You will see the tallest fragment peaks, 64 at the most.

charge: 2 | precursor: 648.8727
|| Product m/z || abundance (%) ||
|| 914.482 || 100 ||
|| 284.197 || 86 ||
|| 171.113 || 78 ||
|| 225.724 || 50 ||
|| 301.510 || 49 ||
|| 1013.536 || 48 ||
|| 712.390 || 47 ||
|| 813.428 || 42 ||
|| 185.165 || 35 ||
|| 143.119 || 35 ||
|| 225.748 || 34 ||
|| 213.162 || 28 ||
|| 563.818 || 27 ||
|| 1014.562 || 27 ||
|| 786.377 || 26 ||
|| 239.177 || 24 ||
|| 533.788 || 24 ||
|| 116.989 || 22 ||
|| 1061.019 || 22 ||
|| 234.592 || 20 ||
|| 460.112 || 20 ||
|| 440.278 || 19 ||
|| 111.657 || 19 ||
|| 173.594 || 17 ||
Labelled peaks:
- a2+, 143.119
- b2+, 171.113
- b3+, 284.197
- y3+, 440.278
- y10++, 563.818
- y6+, 712.390
- y7+, 813.428
- y8+, 914.482
- y9+, 1013.536
Best hit: AVIVTTGSQHRK (confidence 99%)
PTMs: none
Chemical formula: C55H97N19O17
Calculated monoisotopic mass: 1295.7310 Da
Precursor mass error: -0.1 ppm
Backbone bonds with an ion: 6 of 11
Organism: Streptomyces peucetius

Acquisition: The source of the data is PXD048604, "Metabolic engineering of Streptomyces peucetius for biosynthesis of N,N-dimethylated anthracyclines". In terms of species, the sample is from Streptomyces peucetius subsp. caesius. Digestion: trypsin. Data were collected with HCD fragmentation on Q Exactive HF.